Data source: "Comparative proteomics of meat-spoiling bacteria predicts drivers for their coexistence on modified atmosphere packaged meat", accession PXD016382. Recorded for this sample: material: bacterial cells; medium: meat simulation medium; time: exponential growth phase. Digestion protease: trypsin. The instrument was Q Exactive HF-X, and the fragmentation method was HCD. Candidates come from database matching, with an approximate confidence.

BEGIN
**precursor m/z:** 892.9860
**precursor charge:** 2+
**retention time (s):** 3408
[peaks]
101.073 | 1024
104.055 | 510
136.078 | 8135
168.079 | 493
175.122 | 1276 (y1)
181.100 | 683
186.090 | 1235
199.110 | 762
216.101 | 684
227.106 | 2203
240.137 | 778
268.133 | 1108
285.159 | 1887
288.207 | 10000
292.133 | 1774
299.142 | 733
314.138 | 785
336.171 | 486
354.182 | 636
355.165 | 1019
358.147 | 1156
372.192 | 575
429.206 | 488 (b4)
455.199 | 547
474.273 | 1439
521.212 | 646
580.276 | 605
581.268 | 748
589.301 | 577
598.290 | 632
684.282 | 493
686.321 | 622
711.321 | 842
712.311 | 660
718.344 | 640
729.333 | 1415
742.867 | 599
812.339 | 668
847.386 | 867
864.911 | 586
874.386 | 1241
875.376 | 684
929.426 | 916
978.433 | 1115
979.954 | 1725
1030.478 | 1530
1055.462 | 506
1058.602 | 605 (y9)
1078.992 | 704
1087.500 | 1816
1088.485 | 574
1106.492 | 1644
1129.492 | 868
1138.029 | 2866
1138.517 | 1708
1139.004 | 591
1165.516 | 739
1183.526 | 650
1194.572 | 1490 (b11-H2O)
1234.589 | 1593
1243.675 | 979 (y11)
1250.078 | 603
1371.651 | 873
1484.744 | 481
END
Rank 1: LGEELNADQELTILAR (prob. 0.90)
Calculated monoisotopic mass: 1783.9316 Da
Error: +14.5 ppm
Matched intensity: 6%
Protein: GatB/YqeY domain-containing protein (RAK27_04880, A0AAW9JQW5)
Location: 40-55
Species: Carnobacterium maltaromaticum
Observed mass: 1783.957 Da